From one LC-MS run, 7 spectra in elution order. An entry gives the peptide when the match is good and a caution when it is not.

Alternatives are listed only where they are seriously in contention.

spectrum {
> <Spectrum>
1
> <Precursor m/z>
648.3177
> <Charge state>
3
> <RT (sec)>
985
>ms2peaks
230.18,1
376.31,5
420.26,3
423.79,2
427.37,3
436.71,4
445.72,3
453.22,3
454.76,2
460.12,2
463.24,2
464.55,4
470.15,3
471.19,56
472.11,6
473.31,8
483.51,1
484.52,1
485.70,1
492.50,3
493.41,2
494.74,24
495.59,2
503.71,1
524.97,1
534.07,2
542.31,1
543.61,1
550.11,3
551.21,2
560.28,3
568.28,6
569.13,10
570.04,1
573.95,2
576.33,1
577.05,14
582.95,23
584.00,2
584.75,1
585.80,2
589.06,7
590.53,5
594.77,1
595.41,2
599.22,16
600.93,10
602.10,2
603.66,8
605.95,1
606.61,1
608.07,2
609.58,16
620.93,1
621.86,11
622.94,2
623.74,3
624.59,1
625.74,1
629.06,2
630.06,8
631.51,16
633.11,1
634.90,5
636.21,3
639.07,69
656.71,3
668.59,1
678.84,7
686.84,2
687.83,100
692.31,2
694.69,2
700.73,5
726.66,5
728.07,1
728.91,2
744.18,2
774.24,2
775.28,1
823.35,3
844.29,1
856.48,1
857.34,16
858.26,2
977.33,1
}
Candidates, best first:
1. [TMT6plex]-GTT[Phospho]PPRS[Phospho]PEASPK[TMT6plex] (prob. 70%)
2. [TMT6plex]-GT[Phospho]TPPRS[Phospho]PEASPK[TMT6plex] (prob. 25%)
Too few site-determining ions to place the modification firmly.
Organism: Homo sapiens
Ions assigned (best match):
376.31  y1
471.19  b3-H3PO4
472.11  b3-H3PO4 isotope
473.31  y2
494.74  b7-H3PO4 2+
560.28  y3
568.28  b4-H3PO4
569.13  b3
570.04  b3 isotope
631.51  y4
639.07  y10-H3PO4 2+ or y9 2+
656.71  b9 2+
686.84  b11-H3PO4 2+
687.83  y10 2+
692.31  b10 2+
857.34  y6
858.26  y6 isotope

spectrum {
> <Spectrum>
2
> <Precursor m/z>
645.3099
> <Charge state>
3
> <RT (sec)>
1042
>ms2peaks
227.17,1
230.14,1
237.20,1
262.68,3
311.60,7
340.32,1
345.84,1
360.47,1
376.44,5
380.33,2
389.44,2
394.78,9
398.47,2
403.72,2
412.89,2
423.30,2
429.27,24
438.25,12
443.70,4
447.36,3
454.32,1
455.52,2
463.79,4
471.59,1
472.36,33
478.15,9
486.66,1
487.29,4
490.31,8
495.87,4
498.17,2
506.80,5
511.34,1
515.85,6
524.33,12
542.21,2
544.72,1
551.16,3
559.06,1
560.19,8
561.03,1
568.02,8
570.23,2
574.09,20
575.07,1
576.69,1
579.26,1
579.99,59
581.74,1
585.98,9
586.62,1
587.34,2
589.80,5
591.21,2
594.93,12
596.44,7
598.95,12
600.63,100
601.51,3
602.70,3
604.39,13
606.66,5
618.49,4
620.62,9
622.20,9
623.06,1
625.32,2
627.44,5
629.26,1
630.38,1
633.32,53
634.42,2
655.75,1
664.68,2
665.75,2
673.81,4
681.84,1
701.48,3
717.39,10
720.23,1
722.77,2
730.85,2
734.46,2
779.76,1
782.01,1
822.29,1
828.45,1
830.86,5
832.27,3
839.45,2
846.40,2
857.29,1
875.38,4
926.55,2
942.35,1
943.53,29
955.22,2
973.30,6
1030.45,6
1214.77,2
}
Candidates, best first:
1. [TMT6plex]-S[Phospho]RS[Phospho]PSSPELNNK[TMT6plex] (prob. 95%)
PTMs: a TMT 6/10/11-plex tag on the N-terminus, phosphorylation on S1, phosphorylation on S3 and a TMT 6/10/11-plex tag on K12 | Mass error: -1.8 ppm | Bonds covered: 7 of 11 | Organism: Homo sapiens
Ions assigned:
311.60  b3-H3PO4 2+
403.72  b5-H3PO4 2+
447.36  b6-H3PO4 2+
472.36  y6 2+
490.31  y2
495.87  b7-H3PO4 2+
506.80  y7-H2O 2+
515.85  y7 2+
560.19  b8-H3PO4 2+
598.95  y9-H2O 2+
600.63  b8-H2O 2+ or b8-NH3 2+
604.39  y3
622.20  b3-H3PO4
623.06  b3-H3PO4 isotope
665.75  b9 2+
673.81  b10-H3PO4 2+
717.39  y4
722.77  b10 2+
730.85  b11-H3PO4 2+
846.40  y5
943.53  y6
1030.45  y7
1214.77  y9

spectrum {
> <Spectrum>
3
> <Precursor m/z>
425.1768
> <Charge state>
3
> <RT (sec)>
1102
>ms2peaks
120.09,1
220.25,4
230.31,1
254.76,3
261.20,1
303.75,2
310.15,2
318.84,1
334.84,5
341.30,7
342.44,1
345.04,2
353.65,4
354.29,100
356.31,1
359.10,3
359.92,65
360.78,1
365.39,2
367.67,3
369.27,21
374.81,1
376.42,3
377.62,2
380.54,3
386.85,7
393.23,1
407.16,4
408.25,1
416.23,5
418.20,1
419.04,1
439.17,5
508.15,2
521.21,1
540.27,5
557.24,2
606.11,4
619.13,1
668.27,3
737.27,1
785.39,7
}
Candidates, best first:
1. [TMT6plex]-YFQS[Phospho]PS[Phospho]R (prob. 90%)
PTMs: a TMT 6/10/11-plex tag on the N-terminus, phosphorylation on S4 and phosphorylation on S6 | Mass error: -4.6 ppm | Bonds covered: 3 of 6 | Organism: Homo sapiens
Ions assigned:
220.25  y3 2+
254.76  y4-H3PO4 2+
341.30  y3-H3PO4
367.67  y5 2+
369.27  b4-H3PO4 2+
439.17  y3
508.15  y4-H3PO4
540.27  b2
606.11  y4
668.27  b3

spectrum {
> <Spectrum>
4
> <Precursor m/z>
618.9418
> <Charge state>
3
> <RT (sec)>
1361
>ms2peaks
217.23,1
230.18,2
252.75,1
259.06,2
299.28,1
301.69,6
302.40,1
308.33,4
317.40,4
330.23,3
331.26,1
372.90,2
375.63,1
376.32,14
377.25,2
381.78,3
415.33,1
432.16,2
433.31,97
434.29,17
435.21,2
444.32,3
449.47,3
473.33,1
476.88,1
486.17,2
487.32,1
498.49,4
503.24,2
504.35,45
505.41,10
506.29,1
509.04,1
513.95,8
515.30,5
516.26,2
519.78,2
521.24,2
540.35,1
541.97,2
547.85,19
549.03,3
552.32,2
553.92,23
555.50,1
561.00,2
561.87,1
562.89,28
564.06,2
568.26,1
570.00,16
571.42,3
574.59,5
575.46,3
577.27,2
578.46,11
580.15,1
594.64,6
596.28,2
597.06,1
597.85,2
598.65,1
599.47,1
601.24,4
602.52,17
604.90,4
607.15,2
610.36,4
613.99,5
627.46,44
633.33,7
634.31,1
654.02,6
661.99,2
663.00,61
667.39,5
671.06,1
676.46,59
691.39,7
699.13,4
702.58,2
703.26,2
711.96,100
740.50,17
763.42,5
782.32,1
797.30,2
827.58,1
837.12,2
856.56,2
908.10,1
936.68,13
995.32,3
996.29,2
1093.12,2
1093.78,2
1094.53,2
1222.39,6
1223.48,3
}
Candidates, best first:
1. [TMT6plex]-TIAS[Phospho]DS[Phospho]EEEAGK[TMT6plex] (prob. 99%)
PTMs: a TMT 6/10/11-plex tag on the N-terminus, phosphorylation on S4, phosphorylation on S6 and a TMT 6/10/11-plex tag on K12 | Mass error: -3.6 ppm | Bonds covered: 7 of 11 | Organism: Homo sapiens
Ions assigned:
317.40  y4 2+
376.32  y1
377.25  y1 isotope
381.78  y5 2+
433.31  y2
434.29  y2 isotope
444.32  b2
504.35  y3
505.41  y3 isotope
515.30  b3
516.26  b3 isotope
562.89  b8-H3PO4 2+
578.46  y8-H2O 2+
627.46  b9-H3PO4 2+
633.33  y4
634.31  y4 isotope
663.00  b10-H3PO4 2+
667.39  b9-H2O 2+
676.46  b9 2+
691.39  b11-H3PO4 2+
711.96  b10 2+
740.50  b11 2+
1222.39  b8
1223.48  b8 isotope

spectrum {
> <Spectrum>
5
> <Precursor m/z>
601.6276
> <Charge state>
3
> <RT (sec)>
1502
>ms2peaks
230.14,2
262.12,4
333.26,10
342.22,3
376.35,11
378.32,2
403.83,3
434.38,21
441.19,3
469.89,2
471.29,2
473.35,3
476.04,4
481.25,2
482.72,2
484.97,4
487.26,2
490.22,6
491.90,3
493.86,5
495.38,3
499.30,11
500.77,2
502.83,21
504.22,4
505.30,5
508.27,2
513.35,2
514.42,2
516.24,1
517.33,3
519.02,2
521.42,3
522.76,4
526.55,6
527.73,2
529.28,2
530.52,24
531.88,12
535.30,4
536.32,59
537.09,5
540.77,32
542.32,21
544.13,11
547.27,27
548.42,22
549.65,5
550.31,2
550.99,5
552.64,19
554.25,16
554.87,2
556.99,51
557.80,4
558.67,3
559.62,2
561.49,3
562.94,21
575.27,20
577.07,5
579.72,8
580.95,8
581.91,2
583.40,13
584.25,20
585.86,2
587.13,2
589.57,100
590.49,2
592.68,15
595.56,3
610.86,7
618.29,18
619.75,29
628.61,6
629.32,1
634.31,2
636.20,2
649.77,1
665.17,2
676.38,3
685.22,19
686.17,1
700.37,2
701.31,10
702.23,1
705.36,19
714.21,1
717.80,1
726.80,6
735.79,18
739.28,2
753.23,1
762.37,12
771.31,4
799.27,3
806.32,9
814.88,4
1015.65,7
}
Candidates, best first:
1. [TMT6plex]-ADTTT[Phospho]PTTSAITASR (prob. 60%)
2. [TMT6plex]-ADTT[Phospho]TPTTSAITASR (prob. 30%)
Too few site-determining ions to place the modification firmly.
Organism: Homo sapiens
Ions assigned (best match):
262.12  y2
333.26  y3
403.83  y8 2+
499.30  b7 2+ or b3-H2O
502.83  y10 2+
517.33  b3
540.77  b8-H2O 2+
544.13  b9-H3PO4 2+ or y11-H3PO4 2+
547.27  y5
579.72  b10-H3PO4 2+
584.25  b9-H2O 2+ or y11-H2O 2+
618.29  y6 or b4
619.75  b10-H2O 2+
685.22  b11 2+ or y13-H2O 2+
701.31  b5-H3PO4
702.23  b5-H3PO4 isotope
705.36  y7
735.79  b12 2+
762.37  b13-H2O 2+
799.27  b5
806.32  y8
814.88  b14 2+

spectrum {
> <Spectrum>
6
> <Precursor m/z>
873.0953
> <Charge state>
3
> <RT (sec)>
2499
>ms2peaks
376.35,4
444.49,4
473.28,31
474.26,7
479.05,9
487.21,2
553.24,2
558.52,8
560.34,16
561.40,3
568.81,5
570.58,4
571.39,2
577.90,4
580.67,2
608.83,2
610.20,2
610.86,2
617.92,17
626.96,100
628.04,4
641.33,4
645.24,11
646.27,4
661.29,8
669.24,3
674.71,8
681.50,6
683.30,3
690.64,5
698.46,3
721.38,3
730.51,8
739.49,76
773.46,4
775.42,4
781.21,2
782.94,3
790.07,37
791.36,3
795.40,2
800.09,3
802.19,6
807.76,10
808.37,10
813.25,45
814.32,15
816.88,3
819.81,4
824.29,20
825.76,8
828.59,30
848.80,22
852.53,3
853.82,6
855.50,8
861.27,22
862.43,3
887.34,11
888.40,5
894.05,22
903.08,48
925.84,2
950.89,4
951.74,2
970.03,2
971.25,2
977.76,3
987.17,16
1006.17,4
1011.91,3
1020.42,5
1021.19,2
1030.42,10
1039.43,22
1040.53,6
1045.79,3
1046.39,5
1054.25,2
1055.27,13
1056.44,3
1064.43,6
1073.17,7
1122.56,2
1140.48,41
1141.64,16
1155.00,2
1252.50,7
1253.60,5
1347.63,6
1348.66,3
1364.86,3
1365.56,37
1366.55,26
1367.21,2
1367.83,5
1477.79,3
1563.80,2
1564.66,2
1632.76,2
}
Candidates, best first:
1. [TMT6plex]-EGAASPAPETPQPTS[Phospho]PETSPK[TMT6plex] (prob. 95%)
PTMs: a TMT 6/10/11-plex tag on the N-terminus, phosphorylation on S15 and a TMT 6/10/11-plex tag on K21 | Mass error: -3.3 ppm | Bonds covered: 12 of 20 | Organism: Homo sapiens
Ions assigned:
473.28  y2
474.26  y2 isotope
487.21  b3
560.34  y3
561.40  y3 isotope
626.96  y9 2+
645.24  b5
646.27  b5 isotope
661.29  y4
683.30  b12 2+
730.51  y11-H2O 2+
739.49  y11 2+
790.07  y12 2+
795.40  b7-H2O
813.25  b7
814.32  b7 isotope
816.88  b15-H3PO4 2+
853.82  y14-H3PO4 2+
887.34  y6
888.40  y6 isotope
894.05  y14-H2O 2+
903.08  y14 2+
987.17  y16 2+
1030.42  y17 2+
1039.43  b9
1040.53  b9 isotope
1140.48  b10
1141.64  b10 isotope
1252.50  y9
1253.60  y9 isotope
1347.63  b12-H2O
1348.66  b12-H2O isotope
1365.56  b12
1366.55  b12 isotope
1563.80  b14
1564.66  b14 isotope
1632.76  b15-H3PO4

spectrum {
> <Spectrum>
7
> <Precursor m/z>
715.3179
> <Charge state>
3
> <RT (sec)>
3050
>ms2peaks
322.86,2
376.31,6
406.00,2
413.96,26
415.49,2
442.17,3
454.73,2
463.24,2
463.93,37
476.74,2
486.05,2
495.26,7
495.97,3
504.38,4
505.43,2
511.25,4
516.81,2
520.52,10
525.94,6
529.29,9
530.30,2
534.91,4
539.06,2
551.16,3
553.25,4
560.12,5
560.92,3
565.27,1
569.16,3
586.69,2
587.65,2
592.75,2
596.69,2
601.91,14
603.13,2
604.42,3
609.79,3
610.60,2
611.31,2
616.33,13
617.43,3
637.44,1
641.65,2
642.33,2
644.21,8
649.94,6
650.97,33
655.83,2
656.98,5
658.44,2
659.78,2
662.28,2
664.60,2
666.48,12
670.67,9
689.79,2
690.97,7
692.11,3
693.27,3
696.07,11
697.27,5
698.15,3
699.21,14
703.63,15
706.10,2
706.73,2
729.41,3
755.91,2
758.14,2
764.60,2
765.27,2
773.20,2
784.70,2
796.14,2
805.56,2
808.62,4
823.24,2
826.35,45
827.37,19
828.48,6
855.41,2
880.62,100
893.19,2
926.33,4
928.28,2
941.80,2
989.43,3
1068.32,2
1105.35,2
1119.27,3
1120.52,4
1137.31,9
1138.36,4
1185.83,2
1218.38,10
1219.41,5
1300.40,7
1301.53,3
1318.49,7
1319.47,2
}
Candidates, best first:
1. [TMT6plex]-SS[Phospho]S[Phospho]VGSSSSYPISPAVSR (prob. 15%)
2. [TMT6plex]-S[Phospho]SSVGS[Phospho]SSSYPISPAVSR (prob. 15%)
3. [TMT6plex]-SS[Phospho]SVGS[Phospho]SSSYPISPAVSR (prob. 15%)
4. [TMT6plex]-S[Phospho]SS[Phospho]VGSSSSYPISPAVSR (prob. 15%)
5. none of these (prob. 40%)
Too few site-determining ions to place the modification firmly.
Ions assigned (best match):
413.96  y8 2+
495.26  y9 2+
511.25  y5-H2O
529.29  y5
530.30  y5 isotope
553.25  b3-H3PO4
616.33  y6
617.43  y6 isotope
650.97  b10-H2O 2+
699.21  b11-H2O 2+
729.41  y7
826.35  y8
827.37  y8 isotope
1137.31  b9-H2O
1138.36  b9-H2O isotope
1318.49  b10
1319.47  b10 isotope

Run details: This sample is of Homo sapiens origin. Conditions of this sample: strain: HEK293T; material: cells; extract: phosphopeptide enrichment (Fe-NTA); fraction: 3. Protease: trypsin. Acquired on Orbitrap Fusion Lumos with CID. Expect fragment mass errors of up to 0.5 m/z.